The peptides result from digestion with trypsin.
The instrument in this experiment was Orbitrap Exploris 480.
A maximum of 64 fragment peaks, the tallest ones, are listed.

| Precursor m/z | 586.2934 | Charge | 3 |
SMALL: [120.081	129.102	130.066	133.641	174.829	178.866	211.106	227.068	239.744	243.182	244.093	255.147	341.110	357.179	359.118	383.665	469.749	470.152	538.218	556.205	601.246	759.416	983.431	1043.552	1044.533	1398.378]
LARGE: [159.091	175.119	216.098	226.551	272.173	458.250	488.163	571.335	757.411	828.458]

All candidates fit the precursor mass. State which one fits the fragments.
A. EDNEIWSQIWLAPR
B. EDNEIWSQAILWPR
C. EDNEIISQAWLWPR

C (EDNEIISQAWLWPR). Matches (b and y ions) = 5 for A, 7 for B and 10 for C.

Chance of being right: 0.99
Annotation: {"W immonium": 159.091, "y1+": 175.119, "int. SQ": 216.098, "b2-H2O+": 227.068, "int. NE": 244.093, "y2-NH3+": 255.147, "y2+": 272.173, "b3-H2O+": 341.110, "int. NEI": 357.179, "b3+": 359.118, "y3+": 458.250, "b4-H2O+": 470.152, "b4+": 488.163, "y4+": 571.335, "b5+": 601.246, "y5+": 757.411, "y6+": 828.458, "b9-NH3+": 983.431, "y8+": 1043.552}